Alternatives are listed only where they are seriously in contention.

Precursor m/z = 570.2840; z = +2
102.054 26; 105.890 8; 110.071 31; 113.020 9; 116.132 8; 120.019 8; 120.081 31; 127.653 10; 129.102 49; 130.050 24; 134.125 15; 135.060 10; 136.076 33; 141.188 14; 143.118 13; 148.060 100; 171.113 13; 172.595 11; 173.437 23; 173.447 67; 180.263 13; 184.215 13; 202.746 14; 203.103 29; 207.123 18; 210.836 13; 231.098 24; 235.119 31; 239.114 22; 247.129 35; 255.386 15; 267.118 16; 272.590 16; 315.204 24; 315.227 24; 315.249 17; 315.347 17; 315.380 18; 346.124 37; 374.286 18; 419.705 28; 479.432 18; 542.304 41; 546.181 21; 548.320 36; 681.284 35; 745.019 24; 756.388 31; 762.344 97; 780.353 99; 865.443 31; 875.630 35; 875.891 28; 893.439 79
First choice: TEDPHTVLVE (99%)
PTMs: none
Formula: C49H78N12O19
Calculated monoisotopic mass: 1138.5506 Da
Mass error: +2.5 ppm
Intensity explained: 45%
Bond coverage: 6 of 9
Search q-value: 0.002
Protein's organism: Homo sapiens
Residues whose order the peaks leave open: T1-E2, P4-T6
Peak identities: y1 at 148.060; y2 at 247.129; b2 at 231.098; b3 at 346.124; b6 at 681.284; b7 at 780.353; b8 at 893.439; y1-H2O at 130.050; b7-H2O at 762.344; a2 at 203.103; a8 at 865.443; internal PHTVL at 548.320; imm. E at 102.054; imm. H at 110.071

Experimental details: Sampled organism(s): Homo sapiens. The samples were not digested with a protease. The experiment used Orbitrap Fusion as its mass spectrometer.